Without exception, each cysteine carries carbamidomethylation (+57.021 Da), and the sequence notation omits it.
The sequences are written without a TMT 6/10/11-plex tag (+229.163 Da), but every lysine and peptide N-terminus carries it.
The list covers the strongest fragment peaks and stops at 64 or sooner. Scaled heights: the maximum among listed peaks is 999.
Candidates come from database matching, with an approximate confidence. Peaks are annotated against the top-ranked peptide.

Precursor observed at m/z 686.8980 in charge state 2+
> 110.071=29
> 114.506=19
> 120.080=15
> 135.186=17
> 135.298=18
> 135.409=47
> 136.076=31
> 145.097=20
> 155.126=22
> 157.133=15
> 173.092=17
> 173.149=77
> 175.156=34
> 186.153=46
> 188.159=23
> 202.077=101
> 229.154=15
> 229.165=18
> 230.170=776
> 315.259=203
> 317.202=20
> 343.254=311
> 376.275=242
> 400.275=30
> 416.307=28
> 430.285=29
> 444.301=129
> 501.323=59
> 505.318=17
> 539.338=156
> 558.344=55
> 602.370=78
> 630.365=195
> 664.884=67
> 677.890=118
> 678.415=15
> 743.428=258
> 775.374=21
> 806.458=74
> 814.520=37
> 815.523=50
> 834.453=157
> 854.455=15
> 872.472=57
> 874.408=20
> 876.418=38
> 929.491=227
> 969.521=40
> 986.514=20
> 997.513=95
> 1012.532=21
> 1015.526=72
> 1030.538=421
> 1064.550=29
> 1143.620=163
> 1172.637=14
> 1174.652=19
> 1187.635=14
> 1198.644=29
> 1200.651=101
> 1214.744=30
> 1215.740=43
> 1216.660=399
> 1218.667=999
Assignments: 376.28: y(1), 539.34: y(2), 743.43: y(4), 872.47: y(5), 929.49: y(6), 1030.54: y(7), 343.25: b(1), 444.30: b(2), 501.32: b(3), 630.37: b(4), 834.45: b(6), 997.51: b(7), 854.46: y(5)-H2O, 1012.53: y(7)-H2O, 315.26: a(1), 416.31: a(2), 602.37: a(4), 806.46: a(6), 969.52: a(7), 677.89: precursor-H2O++, 120.08: imm. F, 136.08: imm. Y, 230.17: whole tag
Best match: LTGEGFYK (confidence 99%)
Mods: only the fixed ones
Theoretical neutral mass: 1371.7804 Da
Matched intensity: 57%
Backbone bonds with an ion: 6 of 7
Protein: 3-hydroxyacyl-CoA dehydrogenase (EU348_03945, A0A411DJ02)
Location: 278-285
Cleavage: one end was not made by the enzyme
Stretches of unproven order: G5-F6

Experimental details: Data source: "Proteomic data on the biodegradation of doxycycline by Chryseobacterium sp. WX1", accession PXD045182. The sample derives from Chryseobacterium sp. P567. Experimental condition: strain: WX1; material: cells; time: 24 h; medium: doxycycline degradation medium. Cleaved with trypsin. The instrument in this experiment was Orbitrap Exploris 480; ions were fragmented by HCD.